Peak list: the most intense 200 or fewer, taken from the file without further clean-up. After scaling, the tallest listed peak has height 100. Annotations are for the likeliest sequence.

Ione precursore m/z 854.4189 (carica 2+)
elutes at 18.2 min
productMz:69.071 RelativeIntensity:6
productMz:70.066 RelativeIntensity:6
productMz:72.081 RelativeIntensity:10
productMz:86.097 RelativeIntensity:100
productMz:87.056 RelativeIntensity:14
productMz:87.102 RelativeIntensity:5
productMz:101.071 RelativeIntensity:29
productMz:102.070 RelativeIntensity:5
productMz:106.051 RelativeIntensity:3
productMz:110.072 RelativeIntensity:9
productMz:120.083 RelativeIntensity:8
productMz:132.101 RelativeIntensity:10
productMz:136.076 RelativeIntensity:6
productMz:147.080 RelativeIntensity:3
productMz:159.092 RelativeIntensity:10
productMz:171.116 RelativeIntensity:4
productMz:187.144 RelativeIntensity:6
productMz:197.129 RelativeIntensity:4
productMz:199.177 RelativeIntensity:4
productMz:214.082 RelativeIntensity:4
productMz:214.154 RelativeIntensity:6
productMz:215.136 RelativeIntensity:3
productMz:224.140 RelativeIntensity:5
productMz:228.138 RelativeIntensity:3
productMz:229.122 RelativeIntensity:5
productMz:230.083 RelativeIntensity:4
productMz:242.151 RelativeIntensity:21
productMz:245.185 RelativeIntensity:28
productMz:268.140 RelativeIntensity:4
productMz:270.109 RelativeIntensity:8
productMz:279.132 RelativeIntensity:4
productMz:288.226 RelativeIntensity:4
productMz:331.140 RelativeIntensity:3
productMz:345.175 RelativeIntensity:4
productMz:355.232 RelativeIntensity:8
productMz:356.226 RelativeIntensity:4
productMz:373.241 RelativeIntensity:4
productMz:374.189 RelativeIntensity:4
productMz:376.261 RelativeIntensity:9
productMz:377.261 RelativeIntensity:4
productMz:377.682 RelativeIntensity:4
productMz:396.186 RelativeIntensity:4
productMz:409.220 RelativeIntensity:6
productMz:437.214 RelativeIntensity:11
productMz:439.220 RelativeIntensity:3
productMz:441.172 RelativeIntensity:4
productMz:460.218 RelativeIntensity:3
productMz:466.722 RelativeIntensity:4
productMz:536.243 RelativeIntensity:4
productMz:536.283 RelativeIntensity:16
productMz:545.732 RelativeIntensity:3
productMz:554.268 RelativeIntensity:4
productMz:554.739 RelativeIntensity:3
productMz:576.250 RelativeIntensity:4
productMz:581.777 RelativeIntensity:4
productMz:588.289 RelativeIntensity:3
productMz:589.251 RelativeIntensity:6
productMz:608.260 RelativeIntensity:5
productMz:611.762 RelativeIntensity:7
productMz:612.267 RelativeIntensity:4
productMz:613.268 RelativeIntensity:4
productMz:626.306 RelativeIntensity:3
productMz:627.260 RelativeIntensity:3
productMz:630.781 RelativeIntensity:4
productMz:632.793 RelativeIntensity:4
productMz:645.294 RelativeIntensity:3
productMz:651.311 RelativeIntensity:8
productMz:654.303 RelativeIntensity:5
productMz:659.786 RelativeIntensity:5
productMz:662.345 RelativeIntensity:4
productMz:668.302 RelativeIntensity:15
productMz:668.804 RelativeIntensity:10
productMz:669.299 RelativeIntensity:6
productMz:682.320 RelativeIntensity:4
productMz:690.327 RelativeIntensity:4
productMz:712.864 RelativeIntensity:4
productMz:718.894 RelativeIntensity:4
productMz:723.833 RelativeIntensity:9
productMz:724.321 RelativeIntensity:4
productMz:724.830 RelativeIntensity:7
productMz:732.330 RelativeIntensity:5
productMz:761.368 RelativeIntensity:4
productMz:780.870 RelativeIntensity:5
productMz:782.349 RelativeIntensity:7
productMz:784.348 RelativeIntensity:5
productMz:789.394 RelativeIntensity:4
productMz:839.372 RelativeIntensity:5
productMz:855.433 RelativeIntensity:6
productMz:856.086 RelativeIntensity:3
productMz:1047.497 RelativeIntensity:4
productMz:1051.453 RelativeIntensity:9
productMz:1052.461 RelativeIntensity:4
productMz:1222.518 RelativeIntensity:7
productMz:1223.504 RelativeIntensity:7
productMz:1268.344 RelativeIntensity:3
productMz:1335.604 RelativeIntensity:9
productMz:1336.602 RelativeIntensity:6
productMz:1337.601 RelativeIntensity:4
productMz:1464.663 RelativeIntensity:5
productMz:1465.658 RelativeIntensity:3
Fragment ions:
P immonium 70.066
V immonium 72.081
L/I immonium 86.097
N immonium 87.056
L/I immonium+i 87.102
Q immonium 101.071
H immonium 110.072
y1 132.101
internal LQ-28 214.154
internal LQ 242.151
y2 245.185
internal GPD 270.109
y3-18 355.232
y3 373.241
a4 409.220
b4 437.214
b5 536.283
b11-18^2 545.732
b11^2 554.739
b12^2 611.762
b12^2+i 612.267
b6 651.311
b13-17^2 659.786
b13^2 668.302
b13^2+i 668.804
b14^2 732.330
b7 782.349
b8 839.372
b10 1051.453
b10+i 1052.461
b12 1222.518
b13 1335.604
b13+i 1336.602
b13+2i 1337.601
Hits:
#1 ADLHVDMGPDGNLQLL (very strong, 99%)
Monoisotopic mass: 1706.8298 Da
Error: -3.8 ppm
Backbone bonds with an ion: 11 of 15
Peptide ends: one end was not made by the enzyme

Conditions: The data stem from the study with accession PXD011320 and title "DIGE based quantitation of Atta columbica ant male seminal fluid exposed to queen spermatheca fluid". Enzyme used for proteolysis: trypsin. What were the spectra measured on? 6550 iFunnel Q-TOF LC/MS.